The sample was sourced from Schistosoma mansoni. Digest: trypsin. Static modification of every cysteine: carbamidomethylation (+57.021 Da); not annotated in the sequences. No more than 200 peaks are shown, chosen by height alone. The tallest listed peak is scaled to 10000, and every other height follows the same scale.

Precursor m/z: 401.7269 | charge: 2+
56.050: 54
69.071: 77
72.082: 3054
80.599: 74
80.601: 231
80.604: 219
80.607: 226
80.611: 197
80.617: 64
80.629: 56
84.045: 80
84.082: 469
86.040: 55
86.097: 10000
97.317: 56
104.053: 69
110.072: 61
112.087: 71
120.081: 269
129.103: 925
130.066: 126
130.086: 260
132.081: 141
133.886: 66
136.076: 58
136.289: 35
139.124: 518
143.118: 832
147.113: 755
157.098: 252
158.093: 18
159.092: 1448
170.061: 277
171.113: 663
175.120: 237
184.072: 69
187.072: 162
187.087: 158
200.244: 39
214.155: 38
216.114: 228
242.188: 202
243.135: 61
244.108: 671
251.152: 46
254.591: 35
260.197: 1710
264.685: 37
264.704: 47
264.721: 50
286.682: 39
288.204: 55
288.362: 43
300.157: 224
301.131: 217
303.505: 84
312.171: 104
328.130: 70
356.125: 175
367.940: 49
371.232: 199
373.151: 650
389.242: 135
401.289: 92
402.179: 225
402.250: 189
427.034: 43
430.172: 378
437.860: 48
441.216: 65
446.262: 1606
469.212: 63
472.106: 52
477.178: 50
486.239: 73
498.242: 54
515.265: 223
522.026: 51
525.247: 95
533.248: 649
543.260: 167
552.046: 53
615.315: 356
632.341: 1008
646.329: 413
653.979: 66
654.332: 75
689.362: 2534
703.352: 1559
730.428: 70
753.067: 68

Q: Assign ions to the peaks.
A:
y1 +K 147.11
y2 +L 260.20
y3 +E 389.24
y4 +G 446.26
y5 +W 632.34
y6 +G 689.36
b2 +LG 171.11
b5 +WGE 543.26
y1-H2O 129.10
y1-NH3 130.09
y2-H2O 242.19
y3-H2O 371.23
y5-NH3 615.32
b5-H2O 525.25
a2 143.12
a5 515.27
int GE 187.07
int GW-CO 216.11
int EL 243.14
int GW 244.11
int GEL 300.16
int GWG 301.13
int WGE 373.15
int GWGE 430.17
int WGEL 486.24
immonium E-H2O 84.05
immonium K-NH3 84.08
immonium L/I 86.10
immonium W 159.09

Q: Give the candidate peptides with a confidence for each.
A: LGWGELK (confidence 99%)

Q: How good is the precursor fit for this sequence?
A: Computed m/z 401.7265, giving +0.9 ppm error.

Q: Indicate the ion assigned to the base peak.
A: At m/z 86.097: immonium L/I, corresponding to the immonium ion of leucine or isoleucine.